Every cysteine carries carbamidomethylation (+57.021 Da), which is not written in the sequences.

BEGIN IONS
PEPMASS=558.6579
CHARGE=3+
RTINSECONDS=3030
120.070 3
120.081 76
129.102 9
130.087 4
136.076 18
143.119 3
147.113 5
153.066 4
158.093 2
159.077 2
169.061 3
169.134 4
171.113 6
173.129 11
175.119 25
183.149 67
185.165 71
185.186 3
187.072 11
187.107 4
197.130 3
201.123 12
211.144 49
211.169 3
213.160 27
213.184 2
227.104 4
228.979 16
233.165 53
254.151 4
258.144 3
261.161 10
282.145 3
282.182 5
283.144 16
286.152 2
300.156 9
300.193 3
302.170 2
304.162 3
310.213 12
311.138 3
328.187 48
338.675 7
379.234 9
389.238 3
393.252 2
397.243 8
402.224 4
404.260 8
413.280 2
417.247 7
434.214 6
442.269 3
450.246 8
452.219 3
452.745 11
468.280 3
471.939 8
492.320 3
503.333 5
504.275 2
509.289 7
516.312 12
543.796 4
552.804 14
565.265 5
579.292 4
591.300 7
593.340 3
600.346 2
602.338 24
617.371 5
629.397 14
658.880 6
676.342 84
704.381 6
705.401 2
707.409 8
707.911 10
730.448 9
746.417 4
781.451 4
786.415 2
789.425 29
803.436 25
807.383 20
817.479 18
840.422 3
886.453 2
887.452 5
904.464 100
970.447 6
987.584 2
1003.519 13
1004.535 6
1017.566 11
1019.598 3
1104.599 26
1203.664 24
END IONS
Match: FIPIVSITGENVTKR
Chance of being right: 0.99
Other possibilities: nothing close
PTMs: none
Molecular formula: C76H128N20O22
Calculated mass: 1672.9512 Da
Intensity explained: 33%
Neutral mass: 1672.952 Da
Explained peaks: 120.081: Imm-F, 233.165: a2, 1104.599: y10, 803.436: y7, 175.119: y1, 602.338: y11²⁺, 1203.664: y11, 552.804: y10²⁺, 310.213: int PIV, 452.745: y8²⁺, 1017.566: y9, 707.911: y13²⁺ 13C, 261.161: b2, 471.939: y13³⁺, 707.409: y13²⁺, 397.243: int PIVS, 404.260: y3, 509.289: y9²⁺, 658.880: y12²⁺, 503.333: y4, 282.182: int IVS-H2O, 617.371: y5, 887.452: y8-NH3, 543.796: y10-H2O²⁺, 746.417: y6, 402.224: y7²⁺, 300.193: int IVS, 593.340: y11-H2O²⁺, 600.346: y5-NH3, 786.415: y7-NH3, 302.170: int SIT, 158.093: y1-NH3
Probable co-eluting peptide: EGLSTIVLER (2+), giving 187.072: b2, 300.156: b3, 304.162: y2, 417.247: y3, 516.312: y4, 629.397: y5, 730.448: y6, 817.479: y7, 987.584: y9

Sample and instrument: Peptides were generated by digestion with trypsin. Fragmentation was carried out by HCD, with Orbitrap Exploris 480 as the instrument.